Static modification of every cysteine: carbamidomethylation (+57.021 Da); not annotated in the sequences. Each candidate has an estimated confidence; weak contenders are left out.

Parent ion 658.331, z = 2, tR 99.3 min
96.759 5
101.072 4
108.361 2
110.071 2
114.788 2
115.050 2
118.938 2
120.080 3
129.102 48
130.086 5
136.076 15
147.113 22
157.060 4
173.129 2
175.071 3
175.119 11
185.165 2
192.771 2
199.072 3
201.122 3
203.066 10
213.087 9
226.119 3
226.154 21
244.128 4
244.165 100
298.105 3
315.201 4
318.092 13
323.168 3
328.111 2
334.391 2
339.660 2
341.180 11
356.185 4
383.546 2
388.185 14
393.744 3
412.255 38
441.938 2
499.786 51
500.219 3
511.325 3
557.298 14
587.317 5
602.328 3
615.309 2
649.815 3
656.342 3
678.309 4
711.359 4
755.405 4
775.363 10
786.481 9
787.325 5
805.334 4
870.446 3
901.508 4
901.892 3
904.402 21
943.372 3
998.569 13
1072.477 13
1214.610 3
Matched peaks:
120.080 F immonium
129.102 y1-H2O
130.086 y1-NH3
147.113 y1
175.071 a2
203.066 b2
213.087 internal DP
226.154 y2-H2O
244.128 internal DK
244.165 y2
315.201 y3
318.092 b3
328.111 internal DDP
341.180 internal PDK
393.744 y7++
412.255 y4
499.786 y9++
511.325 y5
557.298 y10++
587.317 internal PDKFV
649.815 prec-NH3++
786.481 y7
787.325 b7-H2O
805.334 b7
901.508 y8
904.402 b8
998.569 y9
Proposed peptide: SDDPDKFVPAPK
Probability: 99%
Not ruled out: nothing close
Formula: C59H90N14O20 | Theoretical neutral mass: 1314.6456 Da | From protein: Aminotransferase class I/classII large domain-containing protein (TRIADDRAFT_53439, B3RP84) | Protein positions: 217-228 | Stretches of unproven order: S1-D2, K6-F7

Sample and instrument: The sample comes from Trichoplax sp. H2. Sample conditions: material: whole animals. Cleaved with trypsin. Instrument = Q Exactive; fragmentation = HCD.